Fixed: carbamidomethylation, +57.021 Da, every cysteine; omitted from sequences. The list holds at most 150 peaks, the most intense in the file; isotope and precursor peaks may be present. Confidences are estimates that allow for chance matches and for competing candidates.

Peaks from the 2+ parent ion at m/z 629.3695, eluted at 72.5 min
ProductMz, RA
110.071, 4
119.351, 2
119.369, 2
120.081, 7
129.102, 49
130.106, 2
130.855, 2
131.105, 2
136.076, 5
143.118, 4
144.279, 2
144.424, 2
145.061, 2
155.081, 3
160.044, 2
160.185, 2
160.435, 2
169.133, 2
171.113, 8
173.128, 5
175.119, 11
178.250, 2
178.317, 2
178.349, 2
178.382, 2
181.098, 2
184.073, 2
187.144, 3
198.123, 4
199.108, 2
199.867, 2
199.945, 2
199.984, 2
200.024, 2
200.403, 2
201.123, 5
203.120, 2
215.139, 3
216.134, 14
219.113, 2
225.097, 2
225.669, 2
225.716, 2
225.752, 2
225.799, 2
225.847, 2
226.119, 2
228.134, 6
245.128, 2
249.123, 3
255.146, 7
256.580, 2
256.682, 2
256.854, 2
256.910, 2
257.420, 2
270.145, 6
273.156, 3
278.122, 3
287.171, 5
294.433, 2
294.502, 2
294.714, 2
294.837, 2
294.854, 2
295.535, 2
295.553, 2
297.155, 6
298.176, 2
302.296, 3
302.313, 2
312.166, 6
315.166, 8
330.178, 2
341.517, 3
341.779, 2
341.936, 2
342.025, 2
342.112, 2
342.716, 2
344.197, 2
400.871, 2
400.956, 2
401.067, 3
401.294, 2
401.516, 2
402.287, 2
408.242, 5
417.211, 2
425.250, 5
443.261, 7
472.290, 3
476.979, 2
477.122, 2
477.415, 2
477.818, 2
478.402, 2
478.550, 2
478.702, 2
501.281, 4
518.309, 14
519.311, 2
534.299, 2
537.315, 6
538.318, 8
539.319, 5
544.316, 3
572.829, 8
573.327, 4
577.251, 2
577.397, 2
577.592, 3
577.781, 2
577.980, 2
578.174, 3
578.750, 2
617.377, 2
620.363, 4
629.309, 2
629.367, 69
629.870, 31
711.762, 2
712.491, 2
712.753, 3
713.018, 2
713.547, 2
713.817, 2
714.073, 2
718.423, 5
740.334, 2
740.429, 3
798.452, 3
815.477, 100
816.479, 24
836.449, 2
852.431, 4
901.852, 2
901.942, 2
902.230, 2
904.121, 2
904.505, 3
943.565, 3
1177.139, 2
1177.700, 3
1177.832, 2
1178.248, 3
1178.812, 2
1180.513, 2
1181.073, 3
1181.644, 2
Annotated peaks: y1 = 175.12, y4 = 518.31, y5 = 617.38, y6 = 718.42, y7 = 815.48, y7++ = 408.24, y8 = 943.57, y8++ = 472.29, y10++ = 544.32, y11++ = 572.83, b2 = 171.11, b3 = 228.13, b4 = 315.17, b5 = 443.26, b8 = 740.43, y4-NH3 = 501.28, y7-NH3 = 798.45, b4-H2O = 297.16, b5-H2O = 425.25, a2 = 143.12, a4 = 287.17, precursor-H2O++ = 620.36, precursor++ = 629.37, internal-GS = 145.06, internal-TV-CO = 173.13, internal-PT-H2O = 181.10, internal-SK-H2O = 198.12, internal-PT = 199.11, internal-TV = 201.12, internal-SK = 216.13, internal-PF = 245.13, internal-GSK-H2O = 255.15, internal-GSK = 273.16, internal-PTV = 298.18, internal-GGSK = 330.18, internal-VPF = 344.20, Imm-F = 120.08, y4 isotope = 519.31, y11++ isotope = 573.33, precursor++ isotope = 629.87, y7 isotope = 816.48
Suggested sequence: LGGSKPTVPFVR
Match confidence: 99%
Theoretical neutral mass: 1256.7241 Da
Mass error: +0.3 ppm
Intensity explained: 56%
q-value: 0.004
Source protein: Eukaryotic peptide chain release factor GTP-binding subunit (A0A0F7SH46)
Location: 156-167
Taxon: Phaffia rhodozyma
Neutral mass: 1256.724 Da
Peptide ends: one end was not made by the enzyme

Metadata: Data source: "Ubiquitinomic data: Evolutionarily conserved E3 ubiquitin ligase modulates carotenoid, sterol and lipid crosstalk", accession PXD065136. Origin (species): Phaffia rhodozyma. Peptides were produced with trypsin as the protease. Instrument = Q Exactive HF-X; fragmentation = HCD.